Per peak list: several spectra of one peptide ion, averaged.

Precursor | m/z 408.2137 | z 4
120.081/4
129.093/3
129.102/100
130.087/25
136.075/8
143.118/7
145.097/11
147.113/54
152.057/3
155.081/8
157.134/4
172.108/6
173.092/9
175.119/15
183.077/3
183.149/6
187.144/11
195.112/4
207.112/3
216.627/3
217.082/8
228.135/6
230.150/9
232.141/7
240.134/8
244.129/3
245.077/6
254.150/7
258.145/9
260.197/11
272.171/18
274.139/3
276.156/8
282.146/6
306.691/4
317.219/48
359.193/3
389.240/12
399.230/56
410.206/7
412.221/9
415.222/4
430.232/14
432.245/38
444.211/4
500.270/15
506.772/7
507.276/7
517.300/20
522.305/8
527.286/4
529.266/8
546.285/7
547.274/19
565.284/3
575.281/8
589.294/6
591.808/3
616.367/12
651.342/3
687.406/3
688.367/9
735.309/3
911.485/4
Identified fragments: 129.102 y1-H2O | 147.113 y1 | 317.219 y3 | 432.245 y4 | 130.087 y1-NH3 | 547.274 y5 | 430.232 b4 | 145.097 a2 | 260.197 y2 | 173.092 b2 | 412.221 b4-H2O | 155.081 b2-H2O | 507.276 b9^2 iso1 | 506.772 b9^2 | 444.211 int KN(+0.98)EA | 415.222 y4-NH3 | 527.286 b5 | 359.193 int TKE | 591.808 y11-H2O^2 | 274.139 y5^2 | 216.627 y4^2
Rank 1: ATKEPIKN(+0.98)EAN(+0.98)N(+0.98)GLK (confidence 0.99)
Intensity explained: 52%; Cleavages seen: 9 of 14

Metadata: Taxon: Escherichia coli. Spectra were acquired by HCD fragmentation.